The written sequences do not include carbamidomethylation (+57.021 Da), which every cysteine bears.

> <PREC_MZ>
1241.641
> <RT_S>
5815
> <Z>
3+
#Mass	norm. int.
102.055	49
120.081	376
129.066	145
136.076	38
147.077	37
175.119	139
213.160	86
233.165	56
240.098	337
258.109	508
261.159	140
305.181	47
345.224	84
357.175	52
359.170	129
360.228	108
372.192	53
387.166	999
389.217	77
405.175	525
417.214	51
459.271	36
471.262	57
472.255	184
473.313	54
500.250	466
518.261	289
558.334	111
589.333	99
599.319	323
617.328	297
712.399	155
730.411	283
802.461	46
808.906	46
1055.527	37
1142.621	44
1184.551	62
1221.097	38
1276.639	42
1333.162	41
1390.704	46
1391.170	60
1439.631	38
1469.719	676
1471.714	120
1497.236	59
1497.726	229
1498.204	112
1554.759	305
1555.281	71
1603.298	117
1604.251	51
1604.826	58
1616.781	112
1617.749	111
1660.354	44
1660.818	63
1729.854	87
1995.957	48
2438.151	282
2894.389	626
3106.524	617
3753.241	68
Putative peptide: EQFLVLVNDLLASGDIHELFPDDEVENIVNAVR - confident
Theoretical neutral mass: 3721.8839 Da; Share of listed intensity explained: 77%; Bond coverage: 19 of 32; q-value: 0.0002; Neutral mass: 3721.901 Da; Order not fixed by the main ion series: E1-Q2, L11-A12, S13-I16, H17-E18, P21-D23, E24-I28, A31-V32
Peak identities: y1 +R (175.119), y3 +AV (345.224), y4 +N (459.271), y5 +V (558.334), y10 (1142.621), y13 +PDD (1469.719), y14 +F (1616.781), y14²⁺ (808.906), y15 +L (1729.854), y17 +HE (1995.957), y21²⁺ (1184.551), y23²⁺ +LA (1276.639), y24²⁺ +L (1333.162), y25²⁺ +D (1390.704), y26 +N (2894.389), y27²⁺ +V (1497.236), y28 +L (3106.524), y29²⁺ +V (1603.298), b2 +EQ (258.109), b3 +F (405.175), b4 +L (518.261), b5 +V (617.328), b6 +L (730.411), b2-H2O (240.098), b3-H2O (387.166), b4-H2O (500.250), b5-H2O (599.319), b6-H2O (712.399), a1 (102.055), a5 (589.333), int. LV (213.160), int. FL-CO (233.165), int. FL (261.159), int. ENI (357.175), int. FLV (360.228), int. QFL (389.217), int. FLVL (473.313), Imm-F (120.081)

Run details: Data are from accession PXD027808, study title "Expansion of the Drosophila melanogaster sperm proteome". This one is from Drosophila melanogaster. Recorded for this sample: strain: w1118; material: sperm from seminal vesicles; time: 7 days old; medium: cornmeal medium. Protease: trypsin. The peptides were measured on Q Exactive.